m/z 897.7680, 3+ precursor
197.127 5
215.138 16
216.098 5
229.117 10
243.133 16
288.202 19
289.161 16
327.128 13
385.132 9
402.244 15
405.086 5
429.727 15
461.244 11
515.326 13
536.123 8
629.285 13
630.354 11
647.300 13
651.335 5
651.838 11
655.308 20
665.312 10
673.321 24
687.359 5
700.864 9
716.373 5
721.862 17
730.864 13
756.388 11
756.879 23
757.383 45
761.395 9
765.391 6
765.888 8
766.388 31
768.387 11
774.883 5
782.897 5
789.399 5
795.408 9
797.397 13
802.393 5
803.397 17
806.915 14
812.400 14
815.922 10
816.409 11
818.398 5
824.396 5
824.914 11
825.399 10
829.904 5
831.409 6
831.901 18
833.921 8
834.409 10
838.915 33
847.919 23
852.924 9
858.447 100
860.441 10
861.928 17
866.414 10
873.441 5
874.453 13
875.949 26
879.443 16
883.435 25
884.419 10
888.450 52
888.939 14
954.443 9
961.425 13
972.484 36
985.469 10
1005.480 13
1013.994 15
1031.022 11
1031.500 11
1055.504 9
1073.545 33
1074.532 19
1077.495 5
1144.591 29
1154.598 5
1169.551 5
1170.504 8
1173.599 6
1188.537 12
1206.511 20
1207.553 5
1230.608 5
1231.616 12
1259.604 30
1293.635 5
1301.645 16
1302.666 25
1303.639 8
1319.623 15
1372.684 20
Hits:
#1 EIFSTSPGGDSGAILDATNPMDLINR - 99%
Modified residues: none
Mass error: -1.3 ppm
Backbone bonds with an ion: 12 of 25
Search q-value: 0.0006
Residues whose order the peaks leave open: E1-I2, F3-S6, P7-I14, D16-A17, N25-R26
Ion assignments: 289.161: y2, 402.244: y3, 515.326: y4, 630.354: y5, 761.395: y6, 858.447: y7, 429.727: y7²⁺, 972.484: y8, 1073.545: y9, 1259.604: y11, 1372.684: y12, 1013.994: y20²⁺, 243.133: b2, 665.312: b6, 1005.480: y20-NH3²⁺, 647.300: b6-H2O, 215.138: a2, 216.098: internal SGA, 327.128: internal PGGD

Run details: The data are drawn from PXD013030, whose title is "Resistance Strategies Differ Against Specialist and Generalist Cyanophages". Sample conditions: organism: Synechococcus; treatment: cyanophage infection. Digestion of the proteins employed trypsin. Instrument = Q Exactive; fragmentation = HCD.